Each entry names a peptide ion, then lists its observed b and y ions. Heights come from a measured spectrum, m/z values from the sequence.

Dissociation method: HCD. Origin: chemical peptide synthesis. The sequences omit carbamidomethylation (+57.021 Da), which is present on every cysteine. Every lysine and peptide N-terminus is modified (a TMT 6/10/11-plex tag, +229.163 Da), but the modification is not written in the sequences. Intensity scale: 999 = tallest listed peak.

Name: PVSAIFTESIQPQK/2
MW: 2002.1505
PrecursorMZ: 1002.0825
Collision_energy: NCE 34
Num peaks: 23
327.223 10 b1
376.276 260 y1
426.291 220 b2
504.334 30 y2
513.323 180 b3
584.361 320 b4
601.387 999 y3
697.445 360 b5
729.446 150 y4
842.530 50 y5
844.513 160 b6
929.562 110 y6
945.561 70 b7
1058.604 40 y7
1074.603 90 b8
1159.652 80 y8
1161.635 90 b9
1274.719 30 b10
1306.720 90 y9
1402.778 110 b11
1419.804 30 y10
1490.842 10 y11
1577.874 20 y12

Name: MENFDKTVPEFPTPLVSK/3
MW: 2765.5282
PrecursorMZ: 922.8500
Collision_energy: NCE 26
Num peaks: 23
376.276 30 y1
386.760 40 y5++
463.308 50 y2
485.810 30 y7++
559.345 30 y8++
562.376 30 y3
612.328 20 b6++
662.852 100 b7++
672.392 150 y10++
712.386 999 b8++
760.913 20 b9++
772.513 130 y5
825.434 190 b10++
866.392 110 b5
873.561 30 y6
898.968 410 b11++
951.079 190 y13++
970.613 250 y7
998.018 120 b13++
1103.087 30 b15++
1117.682 40 y8
1343.777 210 y10
1423.766 50 b8

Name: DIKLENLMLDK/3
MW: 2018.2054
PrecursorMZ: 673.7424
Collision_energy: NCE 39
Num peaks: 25
345.197 360 b1
376.276 999 y1
408.273 230 b3++
458.281 100 b2
464.815 200 b4++
491.303 360 y2
529.337 539 b5++
586.358 879 b6++
604.387 440 y3
642.900 589 b7++
708.420 330 b8++
735.427 310 y4
764.962 80 b9++
781.473 60 y9++
815.539 30 b3
822.476 220 b10++
838.015 130 y10++
848.511 100 y5
928.623 20 b4
962.554 100 y6
1057.666 20 b5
1091.597 50 y7
1171.709 30 b6
1204.681 30 y8
1284.793 20 b7

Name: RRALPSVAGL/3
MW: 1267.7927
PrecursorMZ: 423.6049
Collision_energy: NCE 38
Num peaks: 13
132.102 769 y1
189.123 629 y2
260.160 30 y3
271.690 30 b2++
307.208 40 b3++
363.750 100 b4++
386.271 20 b1
412.277 70 b5++
455.793 999 b6++
505.327 490 b7++
540.846 200 b8++
569.356 160 b9++
910.578 20 b6

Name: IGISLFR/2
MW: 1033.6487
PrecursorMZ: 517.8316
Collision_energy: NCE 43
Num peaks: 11
175.119 969 y1
322.187 90 y2
343.254 220 b1
400.276 360 b2
435.271 50 y3
513.360 460 b3
522.303 90 y4
600.392 999 b4
635.388 40 y5
692.409 380 y6
713.476 270 b5